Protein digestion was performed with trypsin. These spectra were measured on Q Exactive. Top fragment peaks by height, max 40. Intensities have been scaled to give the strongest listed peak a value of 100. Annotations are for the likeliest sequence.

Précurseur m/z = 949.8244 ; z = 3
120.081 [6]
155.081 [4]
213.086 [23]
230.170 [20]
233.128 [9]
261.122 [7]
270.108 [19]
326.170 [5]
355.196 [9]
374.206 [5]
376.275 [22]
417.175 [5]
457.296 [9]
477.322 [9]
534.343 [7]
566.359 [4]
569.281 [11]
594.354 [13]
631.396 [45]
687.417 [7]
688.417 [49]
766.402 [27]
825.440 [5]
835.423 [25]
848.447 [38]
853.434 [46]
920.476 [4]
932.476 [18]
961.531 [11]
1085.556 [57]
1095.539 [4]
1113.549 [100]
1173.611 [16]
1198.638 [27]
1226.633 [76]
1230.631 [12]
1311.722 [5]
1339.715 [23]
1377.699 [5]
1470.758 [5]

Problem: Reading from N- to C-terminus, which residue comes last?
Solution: Lysine, i.e. K.

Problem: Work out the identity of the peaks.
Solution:
376.275 → y(1)
477.322 → y(2)
534.343 → y(3)
631.396 → y(4)
688.417 → y(5)
848.447 → y(6)
961.531 → y(7)
1173.611 → y(9)
1230.631 → y(10)
1377.699 → y(11)
457.296 → b(2)
594.354 → b(3)
766.402 → b(5)
853.434 → b(6)
1113.549 → b(8)
1226.633 → b(9)
1339.715 → b(10)
1470.758 → b(11)
835.423 → b(6)-H2O
932.476 → b(7)-H2O
1095.539 → b(8)-H2O
566.359 → a(3)
825.440 → a(6)
1085.556 → a(8)
1198.638 → a(9)
1311.722 → a(10)
155.081 → int. GP
213.086 → int. PD
233.128 → int. PY-CO
261.122 → int. PY
270.108 → int. GPD
326.170 → int. PDI
374.206 → int. PYL
417.175 → int. FGPD
120.081 → Imm-F
230.170 → intact tag

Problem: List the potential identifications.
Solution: (tmt)-NLHGDSPYLIMFGPDIC(cam)GPGTK(tmt)
Probability: 0.99
Other possibilities: none close

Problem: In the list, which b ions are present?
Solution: b2, b3, b5, b6, b8, b9, b10 and b11.